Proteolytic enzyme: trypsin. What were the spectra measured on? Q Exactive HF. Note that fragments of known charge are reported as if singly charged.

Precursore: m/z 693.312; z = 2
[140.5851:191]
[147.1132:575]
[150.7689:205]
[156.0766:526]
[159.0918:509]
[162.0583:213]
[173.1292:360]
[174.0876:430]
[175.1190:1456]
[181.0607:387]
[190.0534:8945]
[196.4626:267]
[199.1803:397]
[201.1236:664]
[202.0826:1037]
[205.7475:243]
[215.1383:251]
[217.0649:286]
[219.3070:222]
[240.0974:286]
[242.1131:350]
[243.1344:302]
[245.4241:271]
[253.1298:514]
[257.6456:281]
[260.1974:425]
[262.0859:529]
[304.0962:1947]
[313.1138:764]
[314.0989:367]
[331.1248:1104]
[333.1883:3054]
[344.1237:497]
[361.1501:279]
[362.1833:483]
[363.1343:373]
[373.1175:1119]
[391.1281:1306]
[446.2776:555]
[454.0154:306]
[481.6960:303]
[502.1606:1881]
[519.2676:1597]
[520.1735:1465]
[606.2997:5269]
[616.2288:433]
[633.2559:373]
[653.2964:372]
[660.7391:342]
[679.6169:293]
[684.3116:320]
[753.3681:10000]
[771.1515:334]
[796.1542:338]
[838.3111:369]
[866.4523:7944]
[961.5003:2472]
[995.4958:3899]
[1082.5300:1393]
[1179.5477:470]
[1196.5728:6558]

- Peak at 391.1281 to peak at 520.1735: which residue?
  The spacing of 129.0454 matches glutamate (E), whose residue mass is 129.0426.

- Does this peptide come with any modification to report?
  Yes. Modification entry: acetylation on the N-terminus and oxidation on M1.

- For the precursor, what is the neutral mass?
  1384.609 Da [(m/z − 1.00728) × 2].

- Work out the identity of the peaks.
  y1 +R at 175.1190, y3 +GT at 333.1883, y4 +W at 519.2676, y5 +S at 606.2997, y6 +F at 753.3681, y7 +L at 866.4523, y8 +E at 995.4958, y9 +S at 1082.5300, y10 +N at 1196.5728, b1 +[+42.0106]-M[+15.9949] at 190.0534, b2 +N at 304.0962, b3 +S at 391.1281, b4 +E at 520.1735, b5 +L at 633.2559, y10-NH3 at 1179.5477, b2-CH4SO at 240.0974, b3-H2O at 373.1175, b4-H2O at 502.1606, b5-NH3 at 616.2288, a1 at 162.0583, a3 at 363.1343, prec-H2O²⁺ at 684.3116, internal-NS-CO at 174.0876, internal-NS at 202.0826, internal-EL-CO at 215.1383, internal-EL at 243.1344, internal-NSE-H2O at 313.1138, internal-NSE at 331.1248, immonium W at 159.0918

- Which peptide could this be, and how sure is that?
  #1 [+42.0106]-M[+15.9949]NSELFSWGTR, 0.99